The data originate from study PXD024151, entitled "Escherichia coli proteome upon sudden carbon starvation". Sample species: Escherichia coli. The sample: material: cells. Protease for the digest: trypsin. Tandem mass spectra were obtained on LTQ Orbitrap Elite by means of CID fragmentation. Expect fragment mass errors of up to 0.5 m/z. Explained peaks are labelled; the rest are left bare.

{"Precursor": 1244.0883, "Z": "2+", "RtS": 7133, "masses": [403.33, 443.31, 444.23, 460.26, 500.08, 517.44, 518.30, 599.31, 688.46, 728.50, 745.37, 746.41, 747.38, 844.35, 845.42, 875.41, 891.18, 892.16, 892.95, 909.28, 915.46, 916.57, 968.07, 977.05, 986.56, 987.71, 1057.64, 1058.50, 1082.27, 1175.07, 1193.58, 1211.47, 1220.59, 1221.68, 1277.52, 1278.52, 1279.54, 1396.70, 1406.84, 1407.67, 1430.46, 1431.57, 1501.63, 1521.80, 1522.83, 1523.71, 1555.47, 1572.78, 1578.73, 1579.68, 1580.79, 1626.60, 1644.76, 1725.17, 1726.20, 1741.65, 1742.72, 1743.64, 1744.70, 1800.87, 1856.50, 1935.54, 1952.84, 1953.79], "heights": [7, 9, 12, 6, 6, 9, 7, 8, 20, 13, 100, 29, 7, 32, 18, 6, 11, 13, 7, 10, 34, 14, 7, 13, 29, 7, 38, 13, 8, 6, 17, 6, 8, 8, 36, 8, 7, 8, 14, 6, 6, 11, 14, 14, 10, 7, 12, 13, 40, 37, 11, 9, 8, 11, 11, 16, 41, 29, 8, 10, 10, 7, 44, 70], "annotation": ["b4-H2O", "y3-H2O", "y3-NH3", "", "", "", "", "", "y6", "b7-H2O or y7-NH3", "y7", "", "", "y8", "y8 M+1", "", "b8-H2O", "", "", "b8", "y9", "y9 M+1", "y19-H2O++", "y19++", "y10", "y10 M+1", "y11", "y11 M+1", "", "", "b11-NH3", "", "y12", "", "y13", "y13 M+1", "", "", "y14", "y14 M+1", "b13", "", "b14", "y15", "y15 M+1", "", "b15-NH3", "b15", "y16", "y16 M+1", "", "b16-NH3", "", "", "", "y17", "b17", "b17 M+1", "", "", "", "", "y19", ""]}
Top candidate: GVYTNPNYGDEGYAAAVGGGLQWK
Estimated confidence: 99%
Mods: none; Chemical formula: C112H159N29O36; Theoretical neutral mass: 2486.1503 Da; Intensity explained: 71%; Cleavages seen: 13 of 23; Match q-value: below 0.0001; From protein: Outer membrane protein YfaZ (yfaZ, P76471); Species: Escherichia coli; Observed mass: 2486.162 Da; Order not shown by the fragments: G1-N5, P6-N7, G19-K24